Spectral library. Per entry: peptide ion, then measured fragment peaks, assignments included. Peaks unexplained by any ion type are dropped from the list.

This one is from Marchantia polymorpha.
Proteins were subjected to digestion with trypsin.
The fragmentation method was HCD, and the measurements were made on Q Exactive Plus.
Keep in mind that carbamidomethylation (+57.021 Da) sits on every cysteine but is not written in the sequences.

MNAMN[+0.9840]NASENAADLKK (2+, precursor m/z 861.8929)
1477.681 -- 8 (y14)
1406.653 -- 23 (y13)
1275.619 -- 67 (y12)
1160.588 -- 24 (y11)
1046.545 -- 26 (y10)
975.511 -- 27 (y9)
853.375 -- 17 (p-NH3²⁺)
852.876 -- 10 (p-H2O²⁺)
796.367 -- 7 (y15²⁺)
759.427 -- 9 (y7)
739.348 -- 13 (y14²⁺)
703.830 -- 21 (y13²⁺)
645.387 -- 5 (y6)
638.309 -- 11 (y12²⁺)
580.795 -- 8 (y11²⁺)
574.353 -- 8 (y5)
563.192 -- 8 (b5)
503.318 -- 10 (y4)
448.168 -- 7 (b4)
432.155 -- 9 (internal NAMN[+0.9840])
388.292 -- 12 (y3)
361.115 -- 5 (internal MN[+0.9840]N)
317.127 -- 100 (b3)
275.207 -- 11 (y2)
246.090 -- 52 (b2)
186.086 -- 13 (internal NA)
147.112 -- 9 (y1)
129.102 -- 18 (y1-H2O)
104.053 -- 22 (Imm-M)
Estimated confidence: almost certain

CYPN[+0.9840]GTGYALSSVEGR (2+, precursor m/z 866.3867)
1408.672 -- 26 (y14)
1390.641 -- 3 (y14-H2O)
1311.604 -- 9 (y13)
1196.569 -- 5 (y12)
1139.562 -- 5 (y11)
1038.507 -- 6 (y10)
981.494 -- 2 (y9)
818.432 -- 6 (y8)
786.364 -- 3 (y15²⁺)
747.391 -- 5 (y7)
704.837 -- 100 (y14²⁺)
695.829 -- 9 (y14-H2O²⁺)
634.312 -- 5 (y6)
547.273 -- 2 (y5)
348.187 -- 2 (internal YAL)
324.101 -- 6 (b2)
296.106 -- 33 (a2)
232.139 -- 5 (y2)
229.118 -- 2 (internal VE)
213.087 -- 2 (internal PN[+0.9840])
201.123 -- 2 (internal LS)
185.128 -- 3 (internal AL)
185.091 -- 2 (internal PN[+0.9840]-CO)
175.118 -- 6 (y1)
136.076 -- 5 (Imm-Y)
Estimated confidence: almost certain

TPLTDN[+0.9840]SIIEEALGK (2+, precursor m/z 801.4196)
1403.724 -- 39 (y13)
1290.638 -- 100 (y12)
1285.604 -- 10 (b12)
1272.616 -- 10 (y12-H2O)
1267.591 -- 5 (b12-H2O)
1214.564 -- 8 (b11)
1189.589 -- 68 (y11)
1171.582 -- 8 (y11-H2O)
1085.528 -- 9 (b10)
1074.566 -- 56 (y10)
959.538 -- 43 (y9)
938.472 -- 7 (b9-H2O)
872.507 -- 23 (y8)
843.397 -- 12 (b8)
825.389 -- 6 (b8-H2O)
792.411 -- 37 (p-H2O²⁺)
759.425 -- 25 (y7)
750.890 -- 75 (y14²⁺)
741.886 -- 22 (y14-H2O²⁺)
730.327 -- 8 (b7)
702.356 -- 5 (y13²⁺)
646.339 -- 25 (y6)
643.290 -- 22 (b6)
542.244 -- 9 (internal PLTDN[+0.9840])
528.264 -- 17 (b5)
517.296 -- 15 (y5)
510.256 -- 7 (b5-H2O)
427.217 -- 15 (internal PLTD)
413.238 -- 30 (b4)
395.229 -- 13 (b4-H2O)
388.254 -- 26 (y4)
385.242 -- 7 (a4)
317.217 -- 28 (y3)
312.190 -- 70 (b3)
294.180 -- 23 (b3-H2O)
243.134 -- 7 (internal IE)
215.139 -- 14 (internal LT)
211.143 -- 24 (internal PL)
204.134 -- 63 (y2)
199.107 -- 71 (b2)
187.144 -- 10 (internal LT-CO)
186.123 -- 9 (y2-H2O)
183.149 -- 27 (internal PL-CO)
171.112 -- 55 (a2)
147.112 -- 20 (y1)
129.102 -- 20 (y1-H2O)
102.055 -- 10 (Imm-E)
Estimated confidence: almost certain

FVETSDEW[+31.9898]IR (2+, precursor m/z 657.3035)
1166.524 -- 5 (y9)
1067.461 -- 70 (y8)
1050.444 -- 4 (y8-NH3)
1049.455 -- 18 (y8-H2O)
938.419 -- 39 (y7)
837.372 -- 22 (y6)
750.335 -- 9 (y5)
635.313 -- 14 (y4)
546.253 -- 3 (b5-H2O)
506.270 -- 6 (y3)
489.244 -- 7 (y3-NH3)
376.186 -- 5 (b3)
288.202 -- 4 (y2)
247.143 -- 36 (b2)
229.116 -- 4 (internal VE)
219.149 -- 100 (a2)
201.123 -- 8 (internal VE-CO)
175.119 -- 17 (y1)
120.081 -- 75 (Imm-F)
102.055 -- 5 (Imm-E)
Estimated confidence: highly likely

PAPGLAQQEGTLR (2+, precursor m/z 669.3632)
1169.620 -- 14 (y11)
1072.567 -- 7 (y10)
1015.544 -- 3 (y9)
902.464 -- 16 (y8)
831.426 -- 7 (y7)
703.369 -- 8 (y6)
620.833 -- 7 (y12²⁺)
585.316 -- 100 (y11²⁺)
576.802 -- 5 (y11-NH3²⁺)
575.312 -- 4 (y5)
446.272 -- 5 (y4)
339.200 -- 3 (internal APGL)
323.174 -- 2 (b4)
268.165 -- 7 (internal PGL)
175.119 -- 7 (y1)
171.113 -- 4 (internal GL)
169.098 -- 13 (b2)
155.081 -- 8 (internal PG)
143.117 -- 2 (internal GL-CO)
141.102 -- 9 (a2)
101.071 -- 5 (Imm-Q)
Estimated confidence: almost certain